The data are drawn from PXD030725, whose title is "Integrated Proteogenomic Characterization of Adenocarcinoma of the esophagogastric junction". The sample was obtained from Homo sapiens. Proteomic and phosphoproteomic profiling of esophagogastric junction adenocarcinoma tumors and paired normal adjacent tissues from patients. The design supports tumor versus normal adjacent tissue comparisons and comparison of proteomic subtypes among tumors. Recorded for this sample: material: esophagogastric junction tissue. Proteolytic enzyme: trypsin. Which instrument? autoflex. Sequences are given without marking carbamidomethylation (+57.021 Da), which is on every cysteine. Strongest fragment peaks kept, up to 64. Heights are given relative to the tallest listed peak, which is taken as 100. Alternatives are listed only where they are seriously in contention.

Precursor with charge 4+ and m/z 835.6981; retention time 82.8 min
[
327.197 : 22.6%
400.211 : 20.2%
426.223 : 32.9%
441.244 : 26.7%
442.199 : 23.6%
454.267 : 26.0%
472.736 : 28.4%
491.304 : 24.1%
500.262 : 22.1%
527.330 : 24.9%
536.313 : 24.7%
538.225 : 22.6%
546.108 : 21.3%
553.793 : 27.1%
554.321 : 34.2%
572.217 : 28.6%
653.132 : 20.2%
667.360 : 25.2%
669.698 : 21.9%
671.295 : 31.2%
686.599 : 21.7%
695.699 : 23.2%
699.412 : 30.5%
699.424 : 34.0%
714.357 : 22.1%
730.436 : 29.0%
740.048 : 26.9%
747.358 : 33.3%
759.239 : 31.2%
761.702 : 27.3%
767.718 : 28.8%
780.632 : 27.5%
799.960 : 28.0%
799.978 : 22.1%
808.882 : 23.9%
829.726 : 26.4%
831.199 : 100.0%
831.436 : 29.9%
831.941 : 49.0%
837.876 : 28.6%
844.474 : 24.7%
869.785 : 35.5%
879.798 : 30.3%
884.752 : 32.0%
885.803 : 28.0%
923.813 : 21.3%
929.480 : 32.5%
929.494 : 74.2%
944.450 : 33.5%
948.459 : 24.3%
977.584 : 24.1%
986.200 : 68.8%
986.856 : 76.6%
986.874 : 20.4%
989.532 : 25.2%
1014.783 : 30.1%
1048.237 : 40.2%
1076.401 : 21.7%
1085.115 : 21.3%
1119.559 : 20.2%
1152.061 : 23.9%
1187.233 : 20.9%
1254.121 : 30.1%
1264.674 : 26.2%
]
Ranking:
#1 QAALGIMQMVEDTLIEHAHTKPLLPSQLVR - tentative
Marked peaks:
[
327.197 : 22.6% [unassigned]
400.211 : 20.2% [unassigned]
426.223 : 32.9% [unassigned]
441.244 : 26.7% [b5]
442.199 : 23.6% [unassigned]
454.267 : 26.0% [unassigned]
472.736 : 28.4% [unassigned]
491.304 : 24.1% [unassigned]
500.262 : 22.1% [unassigned]
527.330 : 24.9% [unassigned]
536.313 : 24.7% [b6-H2O]
538.225 : 22.6% [unassigned]
546.108 : 21.3% [unassigned]
553.793 : 27.1% [unassigned]
554.321 : 34.2% [b6]
572.217 : 28.6% [unassigned]
653.132 : 20.2% [unassigned]
667.360 : 25.2% [b7-H2O]
669.698 : 21.9% [unassigned]
671.295 : 31.2% [unassigned]
686.599 : 21.7% [unassigned]
695.699 : 23.2% [unassigned]
699.412 : 30.5% [y6]
699.424 : 34.0% [unassigned]
714.357 : 22.1% [unassigned]
730.436 : 29.0% [y13²⁺]
740.048 : 26.9% [unassigned]
747.358 : 33.3% [unassigned]
759.239 : 31.2% [unassigned]
761.702 : 27.3% [unassigned]
767.718 : 28.8% [unassigned]
780.632 : 27.5% [unassigned]
799.960 : 28.0% [unassigned]
799.978 : 22.1% [unassigned]
808.882 : 23.9% [unassigned]
829.726 : 26.4% [unassigned]
831.199 : 100.0% [parent-H2O⁴⁺]
831.436 : 29.9% [parent-NH3⁴⁺]
831.941 : 49.0% [unassigned]
837.876 : 28.6% [unassigned]
844.474 : 24.7% [unassigned]
869.785 : 35.5% [unassigned]
879.798 : 30.3% [unassigned]
884.752 : 32.0% [unassigned]
885.803 : 28.0% [y23³⁺]
923.813 : 21.3% [unassigned]
929.480 : 32.5% [unassigned]
929.494 : 74.2% [y24³⁺]
944.450 : 33.5% [unassigned]
948.459 : 24.3% [unassigned]
977.584 : 24.1% [unassigned]
986.200 : 68.8% [y26³⁺]
986.856 : 76.6% [unassigned]
986.874 : 20.4% [unassigned]
989.532 : 25.2% [unassigned]
1014.783 : 30.1% [unassigned]
1048.237 : 40.2% [unassigned]
1076.401 : 21.7% [unassigned]
1085.115 : 21.3% [unassigned]
1119.559 : 20.2% [unassigned]
1152.061 : 23.9% [unassigned]
1187.233 : 20.9% [unassigned]
1254.121 : 30.1% [unassigned]
1264.674 : 26.2% [b23²⁺]
]